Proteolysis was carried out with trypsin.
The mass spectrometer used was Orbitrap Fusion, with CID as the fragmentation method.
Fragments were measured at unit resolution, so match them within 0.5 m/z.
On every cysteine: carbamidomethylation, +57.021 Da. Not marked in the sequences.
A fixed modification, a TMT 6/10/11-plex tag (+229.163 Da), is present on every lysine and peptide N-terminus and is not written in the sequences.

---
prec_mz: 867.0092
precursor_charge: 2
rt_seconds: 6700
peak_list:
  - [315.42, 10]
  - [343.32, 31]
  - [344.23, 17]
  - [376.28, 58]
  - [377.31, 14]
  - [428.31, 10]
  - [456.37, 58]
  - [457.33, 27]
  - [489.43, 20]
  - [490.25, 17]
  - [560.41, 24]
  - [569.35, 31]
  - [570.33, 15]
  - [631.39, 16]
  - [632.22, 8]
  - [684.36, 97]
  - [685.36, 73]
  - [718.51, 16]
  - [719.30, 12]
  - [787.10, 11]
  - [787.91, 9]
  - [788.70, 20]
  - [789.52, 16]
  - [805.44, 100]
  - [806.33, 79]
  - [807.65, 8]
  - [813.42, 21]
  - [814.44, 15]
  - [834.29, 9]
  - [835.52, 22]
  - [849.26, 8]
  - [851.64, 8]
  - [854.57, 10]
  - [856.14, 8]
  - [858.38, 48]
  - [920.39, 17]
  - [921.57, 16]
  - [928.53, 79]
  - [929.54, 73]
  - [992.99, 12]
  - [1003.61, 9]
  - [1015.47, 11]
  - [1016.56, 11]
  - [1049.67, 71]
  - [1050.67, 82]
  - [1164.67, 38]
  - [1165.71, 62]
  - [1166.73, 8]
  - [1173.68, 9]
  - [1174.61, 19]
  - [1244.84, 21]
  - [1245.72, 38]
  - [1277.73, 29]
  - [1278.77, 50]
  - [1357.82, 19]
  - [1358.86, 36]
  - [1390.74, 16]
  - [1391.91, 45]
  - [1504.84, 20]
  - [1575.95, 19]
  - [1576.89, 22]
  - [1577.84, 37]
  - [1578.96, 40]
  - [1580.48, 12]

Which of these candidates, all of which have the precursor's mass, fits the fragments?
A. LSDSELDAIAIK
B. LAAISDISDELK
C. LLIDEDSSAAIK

C, sequence LLIDEDSSAAIK. b and y ions matched: 9 for A, 7 for B and 21 for C.

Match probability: 0.99
Peak identities: y(1) = 376.28 | y(2) = 489.43 | y(3) = 560.41 | y(4) = 631.39 | y(5) = 718.51 | y(6) = 805.44 | y(8) = 1049.67 | y(9) = 1164.67 | y(10) = 1277.73 | y(11) = 1390.74 | b(1) = 343.32 | b(2) = 456.37 | b(3) = 569.35 | b(4) = 684.36 | b(5) = 813.42 | b(6) = 928.53 | b(7) = 1015.47 | b(9) = 1173.68 | b(11) = 1357.82 | a(2) = 428.31 | parent-H2O^2 = 858.38 | y(1)+i = 377.31 | b(3)+i = 570.33 | y(4)+i = 632.22